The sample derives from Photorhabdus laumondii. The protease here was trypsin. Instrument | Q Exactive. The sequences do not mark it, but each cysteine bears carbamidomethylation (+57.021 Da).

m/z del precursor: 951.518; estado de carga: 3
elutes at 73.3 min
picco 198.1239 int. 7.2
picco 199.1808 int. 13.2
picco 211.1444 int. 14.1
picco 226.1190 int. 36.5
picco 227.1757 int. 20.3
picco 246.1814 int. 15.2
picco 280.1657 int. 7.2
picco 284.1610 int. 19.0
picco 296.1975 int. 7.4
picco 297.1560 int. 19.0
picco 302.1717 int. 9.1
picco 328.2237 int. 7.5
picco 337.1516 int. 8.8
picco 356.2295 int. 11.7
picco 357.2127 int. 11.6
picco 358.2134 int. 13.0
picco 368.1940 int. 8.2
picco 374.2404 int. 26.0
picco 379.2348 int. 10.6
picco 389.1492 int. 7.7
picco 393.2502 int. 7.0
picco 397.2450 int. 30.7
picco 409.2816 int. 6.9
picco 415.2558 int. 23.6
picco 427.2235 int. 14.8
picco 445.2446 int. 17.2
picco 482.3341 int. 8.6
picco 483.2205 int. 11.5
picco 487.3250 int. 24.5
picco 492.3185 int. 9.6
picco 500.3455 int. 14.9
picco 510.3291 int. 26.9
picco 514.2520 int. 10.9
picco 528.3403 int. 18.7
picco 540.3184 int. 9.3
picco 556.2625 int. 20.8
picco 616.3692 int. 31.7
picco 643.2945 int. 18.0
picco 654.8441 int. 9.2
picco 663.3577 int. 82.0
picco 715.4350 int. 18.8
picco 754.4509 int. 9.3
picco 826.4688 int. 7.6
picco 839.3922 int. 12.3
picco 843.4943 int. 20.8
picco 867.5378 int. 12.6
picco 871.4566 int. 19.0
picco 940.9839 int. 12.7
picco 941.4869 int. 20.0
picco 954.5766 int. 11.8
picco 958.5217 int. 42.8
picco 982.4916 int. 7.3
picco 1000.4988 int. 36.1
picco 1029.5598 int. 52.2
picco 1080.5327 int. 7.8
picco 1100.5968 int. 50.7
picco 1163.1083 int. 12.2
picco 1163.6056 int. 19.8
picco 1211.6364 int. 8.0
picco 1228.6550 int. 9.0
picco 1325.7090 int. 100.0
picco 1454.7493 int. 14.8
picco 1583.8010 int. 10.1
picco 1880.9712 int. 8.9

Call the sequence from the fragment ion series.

Neutral precursor mass: 2851.532 Da, from m/z 951.518 at charge 3+.

Here is the y series, read from the C-terminus and starting from water plus a proton (19.018):
y2 246.1814: +227.1636 = a gap that fits K + V (order open)
y3 374.2404: +128.0590 = Q
y4 487.3250: +113.0846 = L/I
y5 616.3692: +129.0442 = E
y6 715.4350: +99.0658 = V
y7 843.4943: +128.0593 = Q
y8 958.5217: +115.0274 = D
y9 1029.5598: +71.0381 = A
y10 1100.5968: +71.0370 = A
y11 1228.6550: +128.0582 = Q
y12 1325.7090: +97.0540 = P
y13 1454.7493: +129.0403 = E
y14 1583.8010: +129.0517 = E
y(n) 1880.9712: +297.1702 = an open gap
Interval from the last y ion to the full peptide (MH+): 971.57 = an open gap

Start at 1.007 (a proton) and follow the b series from the N-terminus:
b2 227.1757: +226.1684 = a gap consistent with L/I + L/I
b3 328.2237: +101.0480 = T
b4 415.2558: +87.0321 = S
b5 528.3403: +113.0845 = L/I

Across the two ladders, b 528.3403 to the complement of y 1880.9712: 444.24 = an open gap

What the steps support is [226.1684 Da]TSL[444.24 Da][297.1702 Da]EEPQAADQVELQ[227.1636 Da]; they leave the rest open. L = Leu or Ile.

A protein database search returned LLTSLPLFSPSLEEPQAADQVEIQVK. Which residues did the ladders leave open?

LL accounts for the 226.1684 gap (calc. 226.168).
PLFS accounts for the 444.24 gap (calc. 444.237).
PSL accounts for the 297.1702 gap (calc. 297.169).
VK accounts for the 227.1636 gap (calc. 227.163).
The whole peptide comes to 2851.522 Da, against 2851.532 measured.

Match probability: 0.99
Labelled peaks: int. PQ-CO 198.1239; a2 199.1808; int. LP 211.1444; int. PQ 226.1190; b2 227.1757; y2 246.1814; int. LTS-H2O 284.1610; int. PQA 297.1560; int. LTS 302.1717; b3 328.2237; y3-H2O 356.2295; y3-NH3 357.2127; int. PLF 358.2134; int. PQAA 368.1940; y3 374.2404; b4-H2O 397.2450; b4 415.2558; int. PSLE 427.2235; int. PLFS 445.2446; int. PQAAD 483.2205; y4 487.3250; a5 500.3455; b5-H2O 510.3291; b5 528.3403; int. PSLEE 556.2625; y5 616.3692; y12-NH3++ 654.8441; y12++ 663.3577; y6 715.4350; y7-NH3 826.4688; y7 843.4943; b8-H2O 867.5378; y17++ 940.9839; y8-NH3 941.4869; b9-H2O 954.5766; y8 958.5217; y9 1029.5598; y10 1100.5968; y21++ 1163.1083; y21++ iso1 1163.6056; y11-NH3 1211.6364; y11 1228.6550; y12 1325.7090; y13 1454.7493; y14 1583.8010; y17 1880.9712